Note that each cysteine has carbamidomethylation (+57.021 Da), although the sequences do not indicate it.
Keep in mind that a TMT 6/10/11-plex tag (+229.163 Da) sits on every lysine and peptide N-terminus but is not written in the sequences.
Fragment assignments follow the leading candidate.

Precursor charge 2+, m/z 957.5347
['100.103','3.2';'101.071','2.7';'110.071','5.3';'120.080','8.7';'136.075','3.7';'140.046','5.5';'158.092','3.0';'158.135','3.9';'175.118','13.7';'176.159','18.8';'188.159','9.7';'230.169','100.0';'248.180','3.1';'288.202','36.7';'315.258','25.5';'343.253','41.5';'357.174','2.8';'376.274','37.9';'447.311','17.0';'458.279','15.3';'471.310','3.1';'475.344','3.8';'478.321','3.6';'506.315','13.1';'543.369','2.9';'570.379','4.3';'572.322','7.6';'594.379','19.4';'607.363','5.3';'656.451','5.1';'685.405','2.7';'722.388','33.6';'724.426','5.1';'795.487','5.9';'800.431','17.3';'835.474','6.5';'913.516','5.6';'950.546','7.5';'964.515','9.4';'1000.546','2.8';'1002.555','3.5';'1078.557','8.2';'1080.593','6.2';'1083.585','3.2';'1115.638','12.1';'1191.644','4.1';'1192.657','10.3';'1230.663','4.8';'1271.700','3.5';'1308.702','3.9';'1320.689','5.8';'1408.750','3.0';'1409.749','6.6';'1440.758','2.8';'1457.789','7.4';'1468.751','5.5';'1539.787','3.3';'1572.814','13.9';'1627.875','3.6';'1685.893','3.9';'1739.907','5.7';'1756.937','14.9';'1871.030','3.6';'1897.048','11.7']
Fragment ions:
  120.080 Imm-F
  136.075 Imm-Y
  230.169 cleaved tag
  315.258 a(1)
  343.253 b(1)
  357.174 internal LEN
  376.274 y(1)
  447.311 y(2)
  478.321 a(2)
  506.315 b(2)
  594.379 y(3)
  607.363 b(3)
  722.388 b(4)
  835.474 b(5)
  950.546 y(6)
  964.515 b(6)
  1078.557 b(7)
  1191.644 b(8)
  1320.689 b(9)
  1408.750 y(10)
Putative peptide: LYTDLENLEFAK [99%]
Mods: only the fixed ones | Chemical formula: C83[13C]8H142N16[15N]2O26 | Mass error: -0.2 ppm | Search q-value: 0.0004

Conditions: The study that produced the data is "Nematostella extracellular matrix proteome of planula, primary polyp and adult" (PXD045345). The sample under study is from Nematostella vectensis. Recorded for this sample: material: decellularized mesoglea (extracellular matrix). The peptides result from digestion with trypsin. The instrument used was Q Exactive.